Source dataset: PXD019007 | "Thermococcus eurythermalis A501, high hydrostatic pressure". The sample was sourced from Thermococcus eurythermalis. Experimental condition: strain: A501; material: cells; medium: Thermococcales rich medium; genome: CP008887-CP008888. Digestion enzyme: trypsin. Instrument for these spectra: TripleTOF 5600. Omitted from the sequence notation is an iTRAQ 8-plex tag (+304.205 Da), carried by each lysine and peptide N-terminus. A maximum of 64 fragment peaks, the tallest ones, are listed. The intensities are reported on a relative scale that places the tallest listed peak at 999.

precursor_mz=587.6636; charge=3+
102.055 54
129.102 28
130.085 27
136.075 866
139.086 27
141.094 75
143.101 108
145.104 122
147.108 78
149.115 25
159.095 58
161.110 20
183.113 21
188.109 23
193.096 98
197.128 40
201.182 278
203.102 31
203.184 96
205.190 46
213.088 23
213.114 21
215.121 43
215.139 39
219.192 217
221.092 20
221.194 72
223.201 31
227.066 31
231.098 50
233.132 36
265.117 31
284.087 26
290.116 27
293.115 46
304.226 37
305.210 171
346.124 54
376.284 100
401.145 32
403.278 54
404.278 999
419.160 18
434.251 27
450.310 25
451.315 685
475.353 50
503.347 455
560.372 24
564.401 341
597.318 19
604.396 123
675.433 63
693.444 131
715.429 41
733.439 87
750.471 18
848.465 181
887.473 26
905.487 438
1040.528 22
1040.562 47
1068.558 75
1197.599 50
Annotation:
| m/z | ion |
|---|---|
| 451.315 | y1+ +K |
| 564.401 | y2+ +L |
| 693.444 | y3+ +E |
| 404.278 | b1+ +V |
| 503.347 | b2+ +V |
| 604.396 | b3+ +T |
| 733.439 | b4+ +E |
| 848.465 | b5+ +D |
| 905.487 | b6+ +G |
| 1068.558 | b7+ +Y |
| 1197.599 | b8+ +E |
| 675.433 | y3-H2O+ |
| 715.429 | b4-H2O+ |
| 887.473 | b6-H2O+ |
| 376.284 | a1+ |
| 475.353 | a2+ |
| 1040.562 | a7+ |
| 193.096 | internal GY-CO |
| 203.102 | internal TE-CO |
| 213.088 | internal TE-H2O |
| 221.092 | internal GY |
| 231.098 | internal TE |
| 265.117 | internal YE-CO |
| 293.115 | internal YE |
| 346.124 | internal TED |
| 102.055 | imm(E) |
| 136.075 | imm(Y) |
| 305.210 | cleaved tag |
Call: VVTEDGYELK
Probability: 99%
PTMs: only the fixed ones; Molecular formula: C65[13C]14H129N17[15N]2O25; Calculated monoisotopic mass: 1759.9817 Da; Precursor mass error: -7.2 ppm; Explained intensity: 74%; Bonds covered: 9 of 9; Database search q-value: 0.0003; Species: Thermococcus eurythermalis